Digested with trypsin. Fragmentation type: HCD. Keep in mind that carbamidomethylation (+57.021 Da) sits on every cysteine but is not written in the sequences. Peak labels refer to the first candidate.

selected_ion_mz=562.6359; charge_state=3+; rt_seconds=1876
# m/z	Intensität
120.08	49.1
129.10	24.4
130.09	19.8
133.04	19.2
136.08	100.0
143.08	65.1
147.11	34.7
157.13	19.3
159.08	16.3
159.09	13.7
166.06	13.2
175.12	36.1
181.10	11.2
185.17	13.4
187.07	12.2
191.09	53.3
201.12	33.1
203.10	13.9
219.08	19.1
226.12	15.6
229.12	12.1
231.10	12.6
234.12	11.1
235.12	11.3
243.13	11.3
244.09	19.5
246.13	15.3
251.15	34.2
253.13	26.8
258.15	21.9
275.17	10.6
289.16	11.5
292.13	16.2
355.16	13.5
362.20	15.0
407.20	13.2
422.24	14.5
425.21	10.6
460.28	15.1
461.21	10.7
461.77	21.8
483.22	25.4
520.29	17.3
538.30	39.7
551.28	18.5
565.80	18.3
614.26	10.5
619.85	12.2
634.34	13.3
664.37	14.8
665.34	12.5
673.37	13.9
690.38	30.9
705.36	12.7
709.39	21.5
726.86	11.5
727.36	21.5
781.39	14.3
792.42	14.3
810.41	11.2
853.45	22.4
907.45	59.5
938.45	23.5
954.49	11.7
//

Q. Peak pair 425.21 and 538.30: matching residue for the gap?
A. The residue mass of leucine or isoleucine (L/I) is 113.08, which matches the gap of 113.09.

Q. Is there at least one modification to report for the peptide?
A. No, there is none to report.

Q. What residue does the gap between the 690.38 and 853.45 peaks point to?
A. Difference 163.07, in line with tyrosine (Y) (residue mass 163.06).

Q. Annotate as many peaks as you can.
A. 136.08 imm(Y) | 538.30 b_5+ | 175.12 y_1+ | 251.15 b_2+ | 690.38 y_6+ | 853.45 y_7+ | 565.80 y_10-H2O++ | 520.29 b_5-H2O+ | 460.28 y_4+ | 407.20 b_4-H2O+ | 954.49 y_8+ | 425.21 b_4+

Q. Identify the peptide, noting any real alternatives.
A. IHSSLPPTYETATLR
Match confidence: 99%

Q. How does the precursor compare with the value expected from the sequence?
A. That is an error of +4.4 ppm, since the calculated m/z is 562.6334.

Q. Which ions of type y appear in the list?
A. y1, y4, y6, y7 and y8.